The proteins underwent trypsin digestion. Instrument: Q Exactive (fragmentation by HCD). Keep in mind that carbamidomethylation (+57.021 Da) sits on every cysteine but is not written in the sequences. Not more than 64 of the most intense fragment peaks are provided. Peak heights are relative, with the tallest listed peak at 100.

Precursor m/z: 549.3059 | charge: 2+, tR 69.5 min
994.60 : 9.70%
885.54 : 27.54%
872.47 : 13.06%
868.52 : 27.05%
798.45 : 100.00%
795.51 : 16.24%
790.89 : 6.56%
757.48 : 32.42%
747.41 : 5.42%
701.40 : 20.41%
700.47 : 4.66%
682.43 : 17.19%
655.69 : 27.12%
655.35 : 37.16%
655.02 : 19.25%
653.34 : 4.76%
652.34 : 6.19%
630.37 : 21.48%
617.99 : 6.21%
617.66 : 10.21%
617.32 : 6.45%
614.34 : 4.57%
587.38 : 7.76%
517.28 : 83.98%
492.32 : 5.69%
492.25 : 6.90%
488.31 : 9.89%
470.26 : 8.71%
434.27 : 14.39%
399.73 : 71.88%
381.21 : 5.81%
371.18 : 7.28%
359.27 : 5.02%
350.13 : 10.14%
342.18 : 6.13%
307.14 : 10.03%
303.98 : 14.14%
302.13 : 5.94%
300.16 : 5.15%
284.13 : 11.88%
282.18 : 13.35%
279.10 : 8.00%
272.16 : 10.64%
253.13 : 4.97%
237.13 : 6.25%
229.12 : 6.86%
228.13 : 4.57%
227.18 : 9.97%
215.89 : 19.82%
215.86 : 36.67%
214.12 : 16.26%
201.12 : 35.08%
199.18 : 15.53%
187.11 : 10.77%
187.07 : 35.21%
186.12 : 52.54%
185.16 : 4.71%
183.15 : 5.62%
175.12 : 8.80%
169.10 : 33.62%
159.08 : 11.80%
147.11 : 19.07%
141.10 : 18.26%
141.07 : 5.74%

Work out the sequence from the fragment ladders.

A neutral mass of 1096.597 Da follows from the precursor at m/z 549.3059 with charge 2+.

The y series goes from the C-terminus, and its starting value is water plus a proton (19.018):
y1 147.11: +128.09 = K
y2 307.14: +160.03 = C(+57.02)
y4 517.28: +210.14 = tentatively L/I + P, order unknown
y5 630.37: +113.09 = L/I
y6 701.40: +71.03 = A
y7 798.45: +97.05 = P
Mass difference, last y ion to MH+: 299.15 = tentatively L/I + W, order unknown

b ions read from the N-terminal end; the starting point is a proton (1.007):
b 187.07: +186.06 = tentatively W, or A + D, or E + G, order unknown
b 300.16: +113.09 = L/I

Sequence with mass gaps: <gap 186.06>LPAL<gap 210.14>CK. Leu and Ile weigh the same, so both are written L.

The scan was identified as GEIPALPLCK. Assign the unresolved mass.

GE weighs 186.064, for the gap of 186.06.
PL weighs 210.137, for the gap of 210.14.
Calculated mass 1096.595 Da; observed 1096.597 Da.

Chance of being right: 99%
Fragment matches: y1 = 147.11, a2 = 159.08, b2 = 187.07, a3 = 272.16, internal-IPA = 282.18, b3 = 300.16, y2 = 307.14, internal-PLC = 371.18, y7++ = 399.73, internal-PALPL = 492.32, y4 = 517.28, y5 = 630.37, y6 = 701.40, y7 = 798.45
Likely co-fragmented peptide: NVQGIVEVLK [z=2] - b2 = 214.12, b3 = 342.18, y3 = 359.27, y4 = 488.31, y5 = 587.38, y6 = 700.47, y7 = 757.48, y8 = 885.54